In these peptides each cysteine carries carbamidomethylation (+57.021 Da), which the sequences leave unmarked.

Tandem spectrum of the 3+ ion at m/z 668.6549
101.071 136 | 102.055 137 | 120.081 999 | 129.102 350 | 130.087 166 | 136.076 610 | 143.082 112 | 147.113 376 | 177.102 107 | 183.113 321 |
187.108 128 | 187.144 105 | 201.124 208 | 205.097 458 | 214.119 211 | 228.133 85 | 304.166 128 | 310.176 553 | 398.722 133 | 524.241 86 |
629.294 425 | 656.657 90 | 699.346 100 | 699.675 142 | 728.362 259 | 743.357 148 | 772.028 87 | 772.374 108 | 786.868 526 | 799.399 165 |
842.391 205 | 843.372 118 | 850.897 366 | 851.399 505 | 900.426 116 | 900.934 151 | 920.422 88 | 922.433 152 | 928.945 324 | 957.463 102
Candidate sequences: {"FGVQSERQDSAAVGFDYK": "99%"}
Modified residues: none; Calculated monoisotopic mass: 2002.9385 Da; Explained intensity: 80%; Backbone bonds with an ion: 11 of 17; Protein match: Src substrate cortactin (CTTN, Q14247); Residues the ladder does not order: E6-D9, S10-A11, G14-D16
Peak labels:
Q immonium	101.071
E immonium	102.055
F immonium	120.081
y1-18	129.102
y1-17	130.087
Y immonium	136.076
internal AA	143.082
y1	147.113
a2	177.102
b2	205.097
internal VQ	228.133
b3	304.166
y2	310.176
b9(2+)	524.241
y5	629.294
y6	728.362
y13(2+)	743.357
y14(2+)	786.868
y7	799.399
y15-17(2+)	842.391
y15(2+)	850.897
y15(2+) iso1	851.399
y16(2+)	900.426
y16(2+) iso1	900.934
b17-18(2+)	920.422
y17(2+)	928.945
y9	957.463

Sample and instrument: Source species: Homo sapiens. Experimental condition: material: colorectal tissue, microdissected cells (FFPE); clinical group: adenoma. The proteins had been digested by trypsin. Fragment ions were generated by HCD.